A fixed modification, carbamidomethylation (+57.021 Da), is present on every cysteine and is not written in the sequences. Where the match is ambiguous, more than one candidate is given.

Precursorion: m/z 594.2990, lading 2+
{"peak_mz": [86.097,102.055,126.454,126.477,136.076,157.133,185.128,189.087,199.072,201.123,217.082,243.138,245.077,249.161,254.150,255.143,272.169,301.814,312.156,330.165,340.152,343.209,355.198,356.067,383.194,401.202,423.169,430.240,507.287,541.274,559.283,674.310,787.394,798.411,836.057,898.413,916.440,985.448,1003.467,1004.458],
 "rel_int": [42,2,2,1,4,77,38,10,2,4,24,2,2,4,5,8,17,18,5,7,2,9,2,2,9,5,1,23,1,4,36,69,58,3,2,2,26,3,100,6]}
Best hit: ALSELDESAPR
Reliability: 99%
Modified residues: none; Molecular formula: C49H82N14O20; Theoretical neutral mass: 1186.5830 Da; Precursor mass error: +0.4 ppm; Neutral mass: 1186.583 Da; Stretches of unproven order: A1-L2, S3-E4, P10-R11
Labelled peaks: 272.169 = y2 | 343.209 = y3 | 430.240 = y4 | 559.283 = y5 | 674.310 = y6 | 787.394 = y7 | 1003.467 = y9 | 185.128 = b2 | 401.202 = b4 | 255.143 = y2-NH3 | 541.274 = y5-H2O | 254.150 = b3-H2O | 383.194 = b4-H2O | 898.413 = b9-H2O | 157.133 = a2 | 189.087 = int(SE-CO) | 199.072 = int(SE-H2O) | 201.123 = int(LS) | 217.082 = int(SE) | 245.077 = int(DE) | 312.156 = int(LSE-H2O) | 330.165 = int(LSE) | 86.097 = imm(L/I) | 102.055 = imm(E)

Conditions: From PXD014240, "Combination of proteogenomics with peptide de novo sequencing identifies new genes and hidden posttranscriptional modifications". Source organism: Sordaria macrospora. Experimental condition: strain: R19027 (wild type); genotype: wild type; genome: PRJNA391581; material: mycelium; time: 7 days; medium: BMM liquid medium; method: trypsin digestion, pH 8. Enzyme used for proteolysis: trypsin.